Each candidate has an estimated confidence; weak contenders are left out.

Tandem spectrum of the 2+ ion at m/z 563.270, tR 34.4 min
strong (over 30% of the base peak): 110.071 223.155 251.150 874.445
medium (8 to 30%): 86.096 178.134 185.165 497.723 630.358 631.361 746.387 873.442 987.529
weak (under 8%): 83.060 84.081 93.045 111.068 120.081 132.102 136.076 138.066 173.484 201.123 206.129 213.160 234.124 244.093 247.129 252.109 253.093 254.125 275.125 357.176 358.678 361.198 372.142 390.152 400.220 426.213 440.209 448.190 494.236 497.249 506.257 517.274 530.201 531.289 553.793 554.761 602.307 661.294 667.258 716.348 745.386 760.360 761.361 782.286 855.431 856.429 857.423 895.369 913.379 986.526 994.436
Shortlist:
1. VIDHHNYDI - 99%
Elemental formula: C50H72N14O16
Theoretical neutral mass: 1124.5251 Da
Matched intensity: 37%
Backbone bonds with an ion: 6 of 8
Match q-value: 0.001
Protein match: Dolichyl-diphosphooligosaccharide--protein glycosyltransferase 48 kDa subunit (DDOST, P39656)
Protein positions: 156-164
Taxon: Homo sapiens
Residues the ladder does not order: V1-I2, D3-H4
Assigned peaks: immonium H = 110.071, immonium L/I = 86.096, a2 = 185.165, b8²⁺ = 497.723, immonium Y = 136.076, y7 = 913.379, y2 = 247.129, b6 = 716.348, int(HNYD) = 530.201, b7²⁺ = 440.209, int(DHH) = 390.152, b8 = 994.436, y7-H2O = 895.369, b2 = 213.160, y1 = 132.102, y5 = 661.294, b6²⁺ = 358.678, y7-H2O²⁺ = 448.190, b5 = 602.307, p-NH3²⁺ = 554.761
Likely co-fragmented peptide: HLQDVNREL, 2+, precursor 562.30. Ions: b2 = 251.150, b4 = 494.236, y4 = 531.289, y5 = 630.358, y6 = 745.386, y7 = 873.442, y8 = 986.526

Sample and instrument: Origin (species): Homo sapiens. Experimental condition: run type: fraction series; strain: SK-N-MC expressing HLA-A*02:01; material: cells; health: Ewing sarcoma; treatment: interferon gamma; dose: 100 IU/mL; time: 24 h; extract: HLA class I peptides (bb7.2 immunoprecipitation); fraction: 4. Enzyme field: none; sample not digested. Setup: Orbitrap Fusion, HCD.